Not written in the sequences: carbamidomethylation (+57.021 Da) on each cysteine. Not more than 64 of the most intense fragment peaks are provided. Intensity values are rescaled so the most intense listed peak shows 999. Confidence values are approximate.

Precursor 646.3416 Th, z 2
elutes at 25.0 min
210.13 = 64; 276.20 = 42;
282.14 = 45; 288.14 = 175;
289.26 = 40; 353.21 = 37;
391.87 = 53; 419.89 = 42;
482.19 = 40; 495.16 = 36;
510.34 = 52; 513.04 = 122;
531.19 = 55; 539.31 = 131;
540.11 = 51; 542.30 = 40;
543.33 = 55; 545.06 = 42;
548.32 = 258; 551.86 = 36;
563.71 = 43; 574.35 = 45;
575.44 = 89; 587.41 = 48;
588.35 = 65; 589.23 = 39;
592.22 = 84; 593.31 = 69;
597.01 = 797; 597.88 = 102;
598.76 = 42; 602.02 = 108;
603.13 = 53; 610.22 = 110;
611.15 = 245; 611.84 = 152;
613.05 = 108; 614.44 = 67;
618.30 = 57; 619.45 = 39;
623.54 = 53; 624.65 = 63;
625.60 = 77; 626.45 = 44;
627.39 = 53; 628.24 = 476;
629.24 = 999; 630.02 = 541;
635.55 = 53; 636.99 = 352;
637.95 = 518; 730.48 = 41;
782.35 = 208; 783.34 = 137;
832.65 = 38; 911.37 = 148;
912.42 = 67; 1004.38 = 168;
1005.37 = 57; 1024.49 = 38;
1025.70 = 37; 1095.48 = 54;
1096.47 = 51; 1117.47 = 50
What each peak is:
288.14	y2
353.21	a4
510.34	b5
513.04	y8++ or y4-H2O
531.19	y4
539.31	y9-H2O++
548.32	y9++
597.01	y10++
627.39	y5-H2O
628.24	y5-NH3
629.24	b6-H2O
636.99	precursor-H2O++
782.35	y6
783.34	y6 isotope
911.37	y7
912.42	y7 isotope
1004.38	b9
1005.37	b9 isotope
1024.49	y8
1095.48	y9
1117.47	b10
Match: VPALEHNNEIR
Probability: 99%
Precursor mass error: +0.5 ppm
Bond coverage: 8 of 10
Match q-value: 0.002
Neutral mass: 1290.669 Da

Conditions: Protease: trypsin. The experiment used CID for fragmentation. Expect fragment mass errors of up to 0.5 m/z.